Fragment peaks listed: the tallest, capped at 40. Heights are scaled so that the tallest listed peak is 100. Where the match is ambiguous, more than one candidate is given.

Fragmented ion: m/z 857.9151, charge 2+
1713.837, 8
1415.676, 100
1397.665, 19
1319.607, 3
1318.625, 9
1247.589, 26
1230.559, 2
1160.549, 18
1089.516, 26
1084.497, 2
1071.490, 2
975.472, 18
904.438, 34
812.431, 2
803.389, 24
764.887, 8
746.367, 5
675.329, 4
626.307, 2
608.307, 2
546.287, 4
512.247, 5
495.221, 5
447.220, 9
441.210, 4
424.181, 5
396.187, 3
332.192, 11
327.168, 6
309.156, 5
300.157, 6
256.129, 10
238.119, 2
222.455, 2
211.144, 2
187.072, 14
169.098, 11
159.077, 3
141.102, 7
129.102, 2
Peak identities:
mz,ion
332.192,y4
447.220,y5
546.287,y6
675.329,y7
746.367,y8
803.389,y9
904.438,y10
975.472,y11
1089.516,y12
1160.549,y13
1247.589,y14
1318.625,y15
1415.676,y16
764.887,y17^2
187.072,b2
300.157,b3
626.307,b7
129.102,y1-H2O
1230.559,y14-NH3
1397.665,y16-H2O
608.307,b7-H2O
159.077,a2
141.102,int PA-CO
169.098,int PA
211.144,int LP
238.119,int PAS-H2O
256.129,int PAS
327.168,int PASA
441.210,int PASAN
512.247,int PASANA
Likeliest peptide: GELPASANATGAEVDGGAK [near certain]
Error: -0.8 ppm
Explained intensity: 91%
Backbone bonds with an ion: 14 of 18
Order not fixed by the main ion series: G1-E2, G16-K19

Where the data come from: The sample was prepared from Sordaria macrospora. Recorded for this sample: material: mycelium; medium: biomalt maize medium (BMM), liquid; time: 3 days growth; extract: anti-TagRFP-T pulldown, in-gel tryptic digest. The digest was prepared with trypsin. The instrument in this experiment was Q Exactive HF. Charge deconvolution was applied to those fragments whose charge was readable.